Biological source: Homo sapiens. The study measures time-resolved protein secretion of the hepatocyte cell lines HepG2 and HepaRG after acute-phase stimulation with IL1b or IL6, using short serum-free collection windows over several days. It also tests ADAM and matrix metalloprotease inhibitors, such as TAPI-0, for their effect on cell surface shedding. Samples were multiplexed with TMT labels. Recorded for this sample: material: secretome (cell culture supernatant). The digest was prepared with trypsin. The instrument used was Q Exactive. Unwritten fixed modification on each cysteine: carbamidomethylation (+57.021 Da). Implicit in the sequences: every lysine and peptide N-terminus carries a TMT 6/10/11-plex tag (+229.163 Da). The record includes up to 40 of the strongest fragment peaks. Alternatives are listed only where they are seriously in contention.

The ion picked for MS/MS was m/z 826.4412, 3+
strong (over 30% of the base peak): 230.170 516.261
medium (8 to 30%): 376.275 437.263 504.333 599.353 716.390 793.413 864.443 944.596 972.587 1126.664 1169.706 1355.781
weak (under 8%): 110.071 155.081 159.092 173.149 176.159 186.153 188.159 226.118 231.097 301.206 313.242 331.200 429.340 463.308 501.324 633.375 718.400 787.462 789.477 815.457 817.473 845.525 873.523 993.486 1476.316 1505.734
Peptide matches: {"GNDKVPGAWTEACEQK": 0.99}
Formula: C99[13C]12H176N25[15N]3O33S
Precursor mass error: +1.2 ppm
Backbone bonds with an ion: 11 of 15
Protein: Cytosolic 10-formyltetrahydrofolate dehydrogenase (ALDH1L1, O75891)
Protein's organism: Homo sapiens
Precursor neutral mass: 2476.302 Da
Fragment assignments: {"155.081": "int(PG)", "159.092": "imm(W)", "226.118": "int(PGA)", "230.170": "tag ion", "231.097": "int(TE)", "376.275": "y1", "437.263": "b4(2+)", "504.333": "y2", "516.261": "b3", "599.353": "b8(2+)", "633.375": "y3", "793.413": "y4", "845.525": "a4", "864.443": "y5", "873.523": "b4", "944.596": "a5", "972.587": "b5", "993.486": "y6", "1126.664": "b7", "1505.734": "y11"}